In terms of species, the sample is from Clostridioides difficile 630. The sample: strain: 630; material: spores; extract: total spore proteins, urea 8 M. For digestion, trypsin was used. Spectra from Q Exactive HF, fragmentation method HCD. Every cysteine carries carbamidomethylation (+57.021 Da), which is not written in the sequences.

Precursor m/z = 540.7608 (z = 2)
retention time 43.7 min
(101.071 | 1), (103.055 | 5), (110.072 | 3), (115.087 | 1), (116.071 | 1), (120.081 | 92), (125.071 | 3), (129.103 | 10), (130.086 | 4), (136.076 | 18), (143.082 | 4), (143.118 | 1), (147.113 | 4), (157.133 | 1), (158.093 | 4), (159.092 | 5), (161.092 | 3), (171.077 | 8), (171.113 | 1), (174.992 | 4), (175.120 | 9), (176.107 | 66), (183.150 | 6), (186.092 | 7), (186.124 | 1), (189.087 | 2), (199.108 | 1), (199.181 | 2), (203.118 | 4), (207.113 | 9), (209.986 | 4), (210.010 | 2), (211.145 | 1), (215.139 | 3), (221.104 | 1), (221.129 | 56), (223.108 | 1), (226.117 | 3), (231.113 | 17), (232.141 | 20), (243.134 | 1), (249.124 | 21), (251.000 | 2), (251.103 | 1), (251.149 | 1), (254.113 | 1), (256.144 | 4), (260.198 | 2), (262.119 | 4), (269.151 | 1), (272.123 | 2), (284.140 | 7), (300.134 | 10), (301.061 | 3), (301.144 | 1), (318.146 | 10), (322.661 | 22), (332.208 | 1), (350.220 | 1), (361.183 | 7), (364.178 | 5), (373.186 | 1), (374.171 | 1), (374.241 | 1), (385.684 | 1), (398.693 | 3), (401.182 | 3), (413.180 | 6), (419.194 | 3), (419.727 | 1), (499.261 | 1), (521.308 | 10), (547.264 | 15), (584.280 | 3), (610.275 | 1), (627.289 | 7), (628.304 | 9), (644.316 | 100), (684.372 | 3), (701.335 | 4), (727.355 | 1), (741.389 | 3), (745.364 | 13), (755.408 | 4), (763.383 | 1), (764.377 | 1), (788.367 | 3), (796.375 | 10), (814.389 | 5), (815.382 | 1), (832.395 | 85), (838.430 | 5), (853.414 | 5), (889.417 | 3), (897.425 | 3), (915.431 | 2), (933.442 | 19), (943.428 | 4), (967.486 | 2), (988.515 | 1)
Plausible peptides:
  FTSTPWEGR (0.99)
Modified residues: none
Intensity explained: 65%
Backbone bonds with an ion: 8 of 8
From protein: Isoleucine--tRNA ligase (ileS, Q182V2)
Protein positions: 347-355
Residues the ladder does not order: none
Peaks accounted for: 175.120 = y1, 232.141 = y2, 361.183 = y3, 547.264 = y4, 644.316 = y5, 322.661 = y5^2, 745.364 = y6, 373.186 = y6^2, 832.395 = y7, 933.442 = y8, 249.124 = b2, 158.093 = y1-NH3, 627.289 = y5-NH3, 727.355 = y6-H2O, 364.178 = y6-H2O^2, 814.389 = y7-H2O, 915.431 = y8-H2O, 231.113 = b2-H2O, 318.146 = b3-H2O, 419.194 = b4-H2O, 221.129 = a2, 161.092 = int. TS-CO, 171.077 = int. TS-H2O, 171.113 = int. TP-CO, 189.087 = int. TS, 199.108 = int. TP, 256.144 = int. PW-CO, 284.140 = int. PW, 413.180 = int. PWE, 120.081 = immonium F, 159.092 = immonium W